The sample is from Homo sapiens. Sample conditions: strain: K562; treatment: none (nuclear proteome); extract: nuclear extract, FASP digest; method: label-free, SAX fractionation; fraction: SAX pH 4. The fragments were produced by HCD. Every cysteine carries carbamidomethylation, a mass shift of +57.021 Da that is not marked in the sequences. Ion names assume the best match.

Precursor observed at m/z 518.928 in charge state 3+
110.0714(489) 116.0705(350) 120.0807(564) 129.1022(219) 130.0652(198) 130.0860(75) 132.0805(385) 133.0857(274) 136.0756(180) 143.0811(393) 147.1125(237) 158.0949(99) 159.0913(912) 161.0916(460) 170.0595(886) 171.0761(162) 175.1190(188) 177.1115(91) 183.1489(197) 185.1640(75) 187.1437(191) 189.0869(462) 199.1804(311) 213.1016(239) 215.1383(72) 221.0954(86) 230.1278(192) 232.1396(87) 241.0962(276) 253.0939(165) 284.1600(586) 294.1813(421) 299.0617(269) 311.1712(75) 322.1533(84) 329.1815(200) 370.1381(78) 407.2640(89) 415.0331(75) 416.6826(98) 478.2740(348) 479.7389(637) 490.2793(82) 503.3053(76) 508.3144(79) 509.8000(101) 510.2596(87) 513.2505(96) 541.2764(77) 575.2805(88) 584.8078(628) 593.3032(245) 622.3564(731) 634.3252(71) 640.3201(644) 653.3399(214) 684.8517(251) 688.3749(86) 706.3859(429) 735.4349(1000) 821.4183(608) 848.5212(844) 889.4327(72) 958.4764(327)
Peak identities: 110.0714 immonium H; 120.0807 immonium F; 158.0949 y1-NH3; 159.0913 immonium W; 175.1190 y1; 230.1278 a2; 232.1396 y2; 478.2740 y4; 479.7389 y8++; 513.2505 prec-NH3+++; 584.8078 y10++; 593.3032 y5; 640.3201 y11-H2O++; 684.8517 y12++; 688.3749 y6-H2O; 706.3859 y6; 821.4183 y7; 958.4764 y8
Call: WAEPIHDLDFVGR (0.99)
PTMs: none; Chemical formula: C72H103N19O20; Theoretical neutral mass: 1553.7627 Da; Neutral mass: 1553.762 Da; Stretches of unproven order: A2-E3, P4-I5, F10-V11